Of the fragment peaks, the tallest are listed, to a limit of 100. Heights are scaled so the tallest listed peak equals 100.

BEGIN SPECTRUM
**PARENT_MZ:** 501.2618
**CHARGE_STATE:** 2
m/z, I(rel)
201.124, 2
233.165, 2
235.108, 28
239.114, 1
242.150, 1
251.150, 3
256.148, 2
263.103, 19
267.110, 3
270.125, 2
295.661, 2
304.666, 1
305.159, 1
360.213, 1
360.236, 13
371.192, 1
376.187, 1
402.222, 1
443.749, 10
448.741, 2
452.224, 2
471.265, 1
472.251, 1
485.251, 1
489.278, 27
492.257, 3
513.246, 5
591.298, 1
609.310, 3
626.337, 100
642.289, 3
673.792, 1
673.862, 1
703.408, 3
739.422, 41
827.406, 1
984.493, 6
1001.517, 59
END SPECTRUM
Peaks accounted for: 360.236 = y3 +GKR, 489.278 = y4 +E, 626.337 = y5 +H, 739.422 = y6 +I, 443.749 = y7^2 +F, 263.103 = b2 +DF, 376.187 = b3 +I, 513.246 = b4 +H, 642.289 = b5 +E, 827.406 = b7 +GK, 471.265 = y4-H2O, 472.251 = y4-NH3, 609.310 = y5-NH3, 304.666 = y5-H2O^2, 305.159 = y5-NH3^2, 235.108 = a2, 485.251 = a4, 492.257 = prec-H2O^2, 1001.517 = prec, 239.114 = int(HE-CO), 251.150 = int(IH), 267.110 = int(HE), 452.224 = int(HEGK)
Best hit: DFIHEGKR (confident, 99%)
PTMs: none
Molecular formula: C44H68N14O13
Theoretical neutral mass: 1000.5090 Da
Matched intensity: 92%
Protein match: Acetyl-CoA carboxylase (ACC1, Q00955)
Protein positions: 622-629
Cleavage: one end was not made by the enzyme

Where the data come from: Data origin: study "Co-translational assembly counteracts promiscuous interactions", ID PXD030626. Origin (species): Saccharomyces cerevisiae. Conditions of this sample: material: affinity pull-down eluate. Protein cleavage by trypsin. For these measurements the instrument was Orbitrap Fusion Lumos. The peak lists were processed by MaxQuant, which moves fragments of known charge to their 1+ m/z.